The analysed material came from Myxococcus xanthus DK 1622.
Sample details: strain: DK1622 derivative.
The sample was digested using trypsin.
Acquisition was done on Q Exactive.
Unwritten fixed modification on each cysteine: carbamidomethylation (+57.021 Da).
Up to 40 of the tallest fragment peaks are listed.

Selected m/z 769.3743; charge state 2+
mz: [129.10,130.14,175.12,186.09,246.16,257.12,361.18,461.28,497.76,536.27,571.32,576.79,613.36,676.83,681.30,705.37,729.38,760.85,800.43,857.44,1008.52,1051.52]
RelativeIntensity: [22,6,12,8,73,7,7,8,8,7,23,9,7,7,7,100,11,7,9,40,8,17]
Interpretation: ANAETGHGAGTPLN[+0.9840]AR
Estimated probability: 0.99
PTMs: deamidation on N14 | Theoretical neutral mass: 1536.7281 Da | Mass error: +3.9 ppm | Bond coverage: 12 of 15 | Order not fixed by the main ion series: A1-N2, G10-T11, P12-L13
Peaks accounted for: 246.16 -> y2, 857.44 -> y9, 571.32 -> y5, 1051.52 -> y11, 175.12 -> y1, 729.38 -> y7, 800.43 -> y8, 576.79 -> y12^2+, 186.09 -> b2, 497.76 -> y10^2+, 676.83 -> y14^2+, 257.12 -> b3, 760.85 -> precursor-NH3^2+, 361.18 -> y3, 681.30 -> b7